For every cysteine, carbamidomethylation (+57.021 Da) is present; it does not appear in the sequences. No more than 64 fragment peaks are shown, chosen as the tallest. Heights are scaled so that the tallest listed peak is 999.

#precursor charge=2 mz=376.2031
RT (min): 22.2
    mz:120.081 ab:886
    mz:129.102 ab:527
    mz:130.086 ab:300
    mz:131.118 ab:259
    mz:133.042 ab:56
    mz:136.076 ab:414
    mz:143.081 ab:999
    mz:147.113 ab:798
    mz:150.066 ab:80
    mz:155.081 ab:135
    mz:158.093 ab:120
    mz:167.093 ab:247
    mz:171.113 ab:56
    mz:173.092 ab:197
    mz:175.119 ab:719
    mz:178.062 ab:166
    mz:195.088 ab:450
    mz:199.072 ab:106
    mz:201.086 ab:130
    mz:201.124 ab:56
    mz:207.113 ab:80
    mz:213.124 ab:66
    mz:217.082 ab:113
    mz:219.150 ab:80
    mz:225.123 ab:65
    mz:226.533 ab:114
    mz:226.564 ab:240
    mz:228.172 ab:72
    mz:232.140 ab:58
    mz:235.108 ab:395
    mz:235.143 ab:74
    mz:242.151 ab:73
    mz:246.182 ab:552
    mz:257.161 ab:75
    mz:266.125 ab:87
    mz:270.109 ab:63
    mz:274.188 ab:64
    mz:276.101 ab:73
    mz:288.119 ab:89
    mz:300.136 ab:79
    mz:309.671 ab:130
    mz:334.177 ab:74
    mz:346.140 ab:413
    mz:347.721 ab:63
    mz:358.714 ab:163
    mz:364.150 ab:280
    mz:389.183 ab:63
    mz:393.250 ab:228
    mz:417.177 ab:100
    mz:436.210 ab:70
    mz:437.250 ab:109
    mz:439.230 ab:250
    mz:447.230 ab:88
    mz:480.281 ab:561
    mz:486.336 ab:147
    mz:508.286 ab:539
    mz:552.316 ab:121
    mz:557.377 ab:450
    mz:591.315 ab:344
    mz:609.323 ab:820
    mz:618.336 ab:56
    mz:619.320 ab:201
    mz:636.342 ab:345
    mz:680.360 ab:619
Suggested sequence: AAESFVK
How sure: 99%
Molecular formula: C34H54N8O11
Theoretical neutral mass: 750.3912 Da
Matched intensity: 49%
Bond coverage: 6 of 6
Protein match: TIGR00153 family protein (CBS1_06250, A0ABX5QSA0)
Location: 129-135
Precursor neutral mass: 750.392 Da
Residues the ladder does not order: none
Peak identities:
- 120.081: imm F
- 129.102: y1-H2O
- 130.086: y1-NH3
- 143.081: b2
- 147.113: y1
- 228.172: y2-H2O
- 246.182: y2
- 270.109: AES-H2O internal
- 288.119: AES internal
- 334.177: SFV internal
- 346.140: ESF-H2O internal
- 364.150: ESF internal
- 393.250: y3
- 480.281: y4
- 591.315: y5-H2O
- 609.323: y5
- 680.360: y6

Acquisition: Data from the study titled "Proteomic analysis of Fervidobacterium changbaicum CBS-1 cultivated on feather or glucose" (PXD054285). The specimen is from Fervidobacterium changbaicum. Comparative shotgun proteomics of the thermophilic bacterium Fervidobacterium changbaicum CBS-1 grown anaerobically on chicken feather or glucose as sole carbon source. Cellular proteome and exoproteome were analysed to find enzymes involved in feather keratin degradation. Sample details: strain: CBS-1; genome: CP026721. The sample was digested using trypsin. The measurements were made on Orbitrap Exploris 480.